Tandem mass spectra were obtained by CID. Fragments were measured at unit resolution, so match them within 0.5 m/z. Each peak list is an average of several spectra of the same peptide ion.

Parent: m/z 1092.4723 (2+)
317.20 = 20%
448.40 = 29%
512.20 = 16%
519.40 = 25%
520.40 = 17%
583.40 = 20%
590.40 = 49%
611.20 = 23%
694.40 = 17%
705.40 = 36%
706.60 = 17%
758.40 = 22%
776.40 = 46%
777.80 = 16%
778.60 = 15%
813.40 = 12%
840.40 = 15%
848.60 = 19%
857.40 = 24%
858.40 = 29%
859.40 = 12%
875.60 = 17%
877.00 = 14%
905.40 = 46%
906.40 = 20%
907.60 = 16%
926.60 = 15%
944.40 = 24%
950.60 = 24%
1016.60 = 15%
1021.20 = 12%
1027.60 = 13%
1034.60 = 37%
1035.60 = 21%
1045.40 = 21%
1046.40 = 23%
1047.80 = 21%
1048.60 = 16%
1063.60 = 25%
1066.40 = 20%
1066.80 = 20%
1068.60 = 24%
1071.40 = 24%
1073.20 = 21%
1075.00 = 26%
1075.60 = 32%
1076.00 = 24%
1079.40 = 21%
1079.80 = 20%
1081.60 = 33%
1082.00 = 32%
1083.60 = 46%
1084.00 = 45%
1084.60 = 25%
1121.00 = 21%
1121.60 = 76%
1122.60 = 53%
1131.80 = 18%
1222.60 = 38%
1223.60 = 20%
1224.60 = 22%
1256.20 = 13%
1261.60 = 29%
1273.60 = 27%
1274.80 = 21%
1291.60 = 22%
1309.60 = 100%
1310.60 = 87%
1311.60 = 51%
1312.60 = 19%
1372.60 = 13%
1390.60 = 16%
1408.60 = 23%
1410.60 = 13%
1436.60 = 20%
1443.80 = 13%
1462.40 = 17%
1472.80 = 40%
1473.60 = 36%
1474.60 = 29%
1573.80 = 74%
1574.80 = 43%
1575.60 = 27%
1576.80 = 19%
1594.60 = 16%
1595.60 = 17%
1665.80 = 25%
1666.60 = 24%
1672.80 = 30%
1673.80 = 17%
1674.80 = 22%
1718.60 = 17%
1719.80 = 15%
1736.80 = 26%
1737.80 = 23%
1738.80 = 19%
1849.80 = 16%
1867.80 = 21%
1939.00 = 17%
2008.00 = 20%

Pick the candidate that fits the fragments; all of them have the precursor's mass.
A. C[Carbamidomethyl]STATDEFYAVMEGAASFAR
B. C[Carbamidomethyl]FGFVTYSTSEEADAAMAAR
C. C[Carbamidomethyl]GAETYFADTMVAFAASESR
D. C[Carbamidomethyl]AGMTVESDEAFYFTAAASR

The answer is B. Matched b and y ion counts: 3 for A, 24 for B, 3 for C and 0 for D.

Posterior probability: 99%
Matched peaks:
mz,ion
317.20,y3
448.40,y4
512.20,b4
519.40,y5
583.40,a5
590.40,y6
611.20,b5
694.40,b6-H2O
705.40,y7
706.60,y7 isotope
758.40,y8-H2O
776.40,y8
857.40,b7-H2O
905.40,y9
906.40,y9 isotope
944.40,b8-H2O
1034.60,y10
1035.60,y10 isotope
1063.60,b9
1083.60,prec-H2O++
1121.60,y11
1122.60,y11 isotope
1222.60,y12
1223.60,y12 isotope
1261.60,b11-H2O
1291.60,y13-H2O
1309.60,y13
1310.60,y13 isotope
1390.60,b12-H2O
1408.60,b12
1472.80,y14
1573.80,y15
1574.80,y15 isotope
1594.60,b14
1595.60,b14 isotope
1665.80,b15
1672.80,y16
1673.80,y16 isotope
1736.80,b16
1737.80,b16 isotope
1849.80,b17-H2O
1867.80,b17
1939.00,b18